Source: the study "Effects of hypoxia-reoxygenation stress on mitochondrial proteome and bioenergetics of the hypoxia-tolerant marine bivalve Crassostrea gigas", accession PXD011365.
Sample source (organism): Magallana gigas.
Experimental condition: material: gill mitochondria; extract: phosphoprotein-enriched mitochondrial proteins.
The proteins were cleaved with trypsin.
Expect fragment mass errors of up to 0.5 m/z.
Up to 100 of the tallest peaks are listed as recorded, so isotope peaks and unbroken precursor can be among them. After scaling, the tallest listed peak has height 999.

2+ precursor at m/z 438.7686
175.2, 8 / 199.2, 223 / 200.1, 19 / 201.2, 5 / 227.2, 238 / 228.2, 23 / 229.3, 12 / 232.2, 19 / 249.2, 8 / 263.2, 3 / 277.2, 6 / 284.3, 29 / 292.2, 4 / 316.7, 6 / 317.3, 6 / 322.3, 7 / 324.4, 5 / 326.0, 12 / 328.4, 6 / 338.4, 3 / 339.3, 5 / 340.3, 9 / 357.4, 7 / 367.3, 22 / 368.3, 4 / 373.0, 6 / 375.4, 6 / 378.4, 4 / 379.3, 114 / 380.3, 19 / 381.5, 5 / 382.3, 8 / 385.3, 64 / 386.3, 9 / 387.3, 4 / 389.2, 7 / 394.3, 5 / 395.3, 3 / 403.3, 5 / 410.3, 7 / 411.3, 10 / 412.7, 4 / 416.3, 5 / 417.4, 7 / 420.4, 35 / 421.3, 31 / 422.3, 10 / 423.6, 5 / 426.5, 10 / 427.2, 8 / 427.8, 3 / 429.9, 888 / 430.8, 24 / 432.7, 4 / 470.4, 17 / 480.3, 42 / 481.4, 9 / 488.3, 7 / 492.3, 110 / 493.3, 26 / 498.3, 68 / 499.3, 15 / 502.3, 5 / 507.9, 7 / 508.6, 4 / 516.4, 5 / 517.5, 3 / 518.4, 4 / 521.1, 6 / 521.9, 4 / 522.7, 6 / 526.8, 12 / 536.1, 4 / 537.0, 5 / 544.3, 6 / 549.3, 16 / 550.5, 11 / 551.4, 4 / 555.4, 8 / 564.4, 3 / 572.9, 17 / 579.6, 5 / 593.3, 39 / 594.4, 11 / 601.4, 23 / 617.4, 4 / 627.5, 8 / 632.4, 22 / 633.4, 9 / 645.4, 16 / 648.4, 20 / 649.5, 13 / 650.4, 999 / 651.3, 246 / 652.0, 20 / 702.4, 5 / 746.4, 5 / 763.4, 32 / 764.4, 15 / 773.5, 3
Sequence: LSALLFGR (very likely, 95%)
Chemical formula: C41H69N11O10
Theoretical neutral mass: 875.5229 Da
Bond coverage: 3 of 7
Measured neutral mass: 875.523 Da
Residues whose order the peaks leave open: S2-L4, F6-R8
Identified fragments: b4-H2O = 367.3 | b4-H2O+i = 368.3 | y3 = 379.3 | y3+i = 380.3 | b4 = 385.3 | b4+i = 386.3 | prec-H2O^2 = 429.9 | b5-H2O = 480.3 | b5-H2O+i = 481.4 | y4 = 492.3 | y4+i = 493.3 | b5 = 498.3 | b5+i = 499.3 | y7 = 763.4 | y7+i = 764.4